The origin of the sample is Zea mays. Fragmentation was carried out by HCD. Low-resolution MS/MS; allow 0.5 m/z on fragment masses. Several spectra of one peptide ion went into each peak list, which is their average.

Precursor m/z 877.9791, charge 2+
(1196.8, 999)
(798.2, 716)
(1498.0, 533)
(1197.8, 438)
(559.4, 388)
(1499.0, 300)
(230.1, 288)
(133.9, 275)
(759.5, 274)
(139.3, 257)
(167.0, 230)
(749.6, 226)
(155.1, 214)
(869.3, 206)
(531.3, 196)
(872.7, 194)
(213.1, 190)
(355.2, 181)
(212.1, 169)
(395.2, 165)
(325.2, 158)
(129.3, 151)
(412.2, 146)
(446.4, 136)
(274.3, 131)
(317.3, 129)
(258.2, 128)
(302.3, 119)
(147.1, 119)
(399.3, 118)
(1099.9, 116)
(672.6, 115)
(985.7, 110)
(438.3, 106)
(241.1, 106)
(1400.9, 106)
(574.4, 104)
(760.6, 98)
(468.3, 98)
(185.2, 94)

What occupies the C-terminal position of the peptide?
It is lysine (K).

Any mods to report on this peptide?
Yes, report carbamidomethylation on C1.

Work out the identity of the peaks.
147.1 = y1, 317.3 = y3, 446.4 = y4, 672.6 = y6, 759.5 = y7, 872.7 = y8, 985.7 = y9, 1099.9 = y10, 1196.8 = y11, 1400.9 = y13, 1498.0 = y14, 749.6 = y14^2, 798.2 = y15^2, 258.2 = b2, 355.2 = b3, 412.2 = b4, 129.3 = y1-18, 395.2 = b4-17, 230.1 = a2, 531.3 = a5, 559.4 = b5 or y5, 869.3 = parent-18^2, 760.6 = y7 isotope, 1197.8 = y11 isotope, 1499.0 = y14 isotope

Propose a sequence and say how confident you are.
* C(cam)PPGFPNLISLIEGIK, 99%

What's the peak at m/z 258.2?
It is b2 at m/z 258.2: the first 2 residues (CP), charge 1+.

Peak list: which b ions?
b2, b3 and b4.